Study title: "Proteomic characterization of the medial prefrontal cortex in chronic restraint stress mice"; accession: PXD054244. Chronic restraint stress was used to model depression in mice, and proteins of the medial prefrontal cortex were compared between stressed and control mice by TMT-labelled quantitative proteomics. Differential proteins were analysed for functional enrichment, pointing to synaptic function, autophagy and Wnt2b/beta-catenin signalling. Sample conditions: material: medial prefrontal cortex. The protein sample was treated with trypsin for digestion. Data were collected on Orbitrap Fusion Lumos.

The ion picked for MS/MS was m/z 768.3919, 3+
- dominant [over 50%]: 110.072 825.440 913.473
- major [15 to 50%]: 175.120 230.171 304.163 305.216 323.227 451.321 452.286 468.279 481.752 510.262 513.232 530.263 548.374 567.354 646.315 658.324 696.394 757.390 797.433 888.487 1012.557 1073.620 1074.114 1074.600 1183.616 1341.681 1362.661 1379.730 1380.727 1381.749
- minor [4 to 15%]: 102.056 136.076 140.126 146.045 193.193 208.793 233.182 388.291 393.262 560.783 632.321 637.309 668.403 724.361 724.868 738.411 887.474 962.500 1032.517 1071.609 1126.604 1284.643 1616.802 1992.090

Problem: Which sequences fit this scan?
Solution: [TMTpro]-YVEEHGTGNVGVVGAPEER - 99%

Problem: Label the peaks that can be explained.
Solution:
* 102.056 = imm(E)
* 110.072 = imm(H)
* 136.076 = imm(Y)
* 175.120 = y1
* 304.163 = y2
* 305.216 = whole tag
* 468.279 = b1
* 481.752 = b5 2+
* 510.262 = b6 2+
* 513.232 = y4-NH3
* 530.263 = y4
* 560.783 = b7 2+
* 567.354 = b2
* 637.309 = b9-H2O 2+
* 646.315 = b9 2+
* 658.324 = y6
* 668.403 = a3
* 696.394 = b3
* 724.361 = b11 2+
* 724.868 = b11 2+ iso1
* 757.390 = y7
* 825.440 = b4
* 887.474 = b15 2+
* 913.473 = y9
* 962.500 = b5
* 1012.557 = y10
* 1126.604 = y11
* 1183.616 = y12
* 1284.643 = y13
* 1341.681 = y14

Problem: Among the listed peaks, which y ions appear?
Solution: y1, y2, y4, y6, y7, y9, y10, y11, y12, y13 and y14.

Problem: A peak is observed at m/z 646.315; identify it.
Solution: Assignment for m/z 646.315: b9 2+, i.e. the first 9 residues (YVEEHGTGN), charge 2+.